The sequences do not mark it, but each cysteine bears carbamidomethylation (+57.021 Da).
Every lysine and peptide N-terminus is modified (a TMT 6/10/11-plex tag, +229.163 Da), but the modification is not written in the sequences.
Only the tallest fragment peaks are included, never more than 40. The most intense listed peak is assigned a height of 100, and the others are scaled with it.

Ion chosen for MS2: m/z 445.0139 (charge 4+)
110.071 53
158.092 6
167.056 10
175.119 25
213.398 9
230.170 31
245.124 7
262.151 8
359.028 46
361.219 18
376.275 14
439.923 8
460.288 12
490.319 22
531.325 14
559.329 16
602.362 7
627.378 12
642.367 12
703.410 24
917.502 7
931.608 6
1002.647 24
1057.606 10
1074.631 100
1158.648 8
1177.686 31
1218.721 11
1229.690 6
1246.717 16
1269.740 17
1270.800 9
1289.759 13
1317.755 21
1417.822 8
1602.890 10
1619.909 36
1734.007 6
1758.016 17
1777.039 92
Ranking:
  RSEKDTAAVVSR | very strong
Modifications: only the fixed ones
Molecular formula: C69[13C]8H135N21[15N]2O24
Calculated mass: 1776.0259 Da
Share of listed intensity explained: 55%
Bonds covered: 7 of 11
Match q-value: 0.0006
Peak labels: 158.092 = y(1)-NH3; 175.119 = y(1); 230.170 = whole tag; 245.124 = y(2)-NH3; 262.151 = y(2); 361.219 = y(3); 439.923 = b(8)+++; 460.288 = y(4); 531.325 = y(5); 602.362 = y(6); 703.410 = y(7); 1057.606 = b(5)-NH3; 1074.631 = b(5); 1158.648 = b(6)-NH3; 1218.721 = a(7); 1229.690 = b(7)-NH3; 1246.717 = b(7); 1289.759 = a(8); 1317.755 = b(8); 1777.039 = p

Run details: The analysed material came from Homo sapiens. Conditions of this sample: material: esophageal biopsy; multiplexed: Barrett's esophagus, paired adjacent normal and non-Barrett's control biopsies. Proteins were subjected to digestion with trypsin. Run on Q Exactive HF-X. Processing: isotope clusters collapsed and converted to charge 1; other peaks left as measured.